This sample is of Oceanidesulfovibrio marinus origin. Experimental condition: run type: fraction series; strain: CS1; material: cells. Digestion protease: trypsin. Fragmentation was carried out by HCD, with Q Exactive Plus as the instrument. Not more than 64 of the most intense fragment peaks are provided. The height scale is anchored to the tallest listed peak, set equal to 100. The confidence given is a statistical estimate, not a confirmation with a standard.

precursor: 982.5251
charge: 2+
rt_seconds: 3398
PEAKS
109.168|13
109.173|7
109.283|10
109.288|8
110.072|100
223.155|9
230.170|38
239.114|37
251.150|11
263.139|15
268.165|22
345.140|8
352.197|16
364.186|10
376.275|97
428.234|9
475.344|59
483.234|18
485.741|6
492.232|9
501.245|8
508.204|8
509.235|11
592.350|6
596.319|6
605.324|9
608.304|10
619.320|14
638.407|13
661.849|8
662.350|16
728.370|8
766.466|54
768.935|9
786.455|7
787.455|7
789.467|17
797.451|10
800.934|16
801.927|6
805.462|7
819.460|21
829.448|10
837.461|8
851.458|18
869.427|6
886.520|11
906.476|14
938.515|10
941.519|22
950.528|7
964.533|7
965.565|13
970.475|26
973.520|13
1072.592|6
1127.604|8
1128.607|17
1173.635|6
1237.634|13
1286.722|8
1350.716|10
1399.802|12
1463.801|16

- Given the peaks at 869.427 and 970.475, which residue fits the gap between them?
  Here the gap is 101.048, a match for threonine (T) with its residue mass of 101.048.

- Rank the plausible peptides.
  [TMT6plex]-M[Oxidation]DITYTPIGILHTPF, 0.99

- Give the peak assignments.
  110.072 immonium H, 230.170 cleaved tag, 970.475 b6, 268.165 int. PIG, 851.458 b13^2, 483.234 y4-H2O, 1463.801 b11, 800.934 b12^2, 352.197 int. LHT, 263.139 y2, 906.476 b6-CH4SO, 973.520 precursor-H2O^2, 1237.634 b9, 1399.802 b11-CH4SO, 364.186 y3, 1350.716 b10, 492.232 b2, 428.234 b2-CH4SO, 1286.722 b10-CH4SO, 501.245 y4, 950.528 precursor-CH4SO^2, 869.427 b5, 1173.635 b9-CH4SO, 596.319 y5-H2O

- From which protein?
  tRNA (N6-threonylcarbamoyladenosine(37)-N6)-methyltransferase TrmO (tsaA, A0A6P1ZCM4), residues 1 to 15.

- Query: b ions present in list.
  b2, b5, b6, b9, b10, b11, b12 and b13.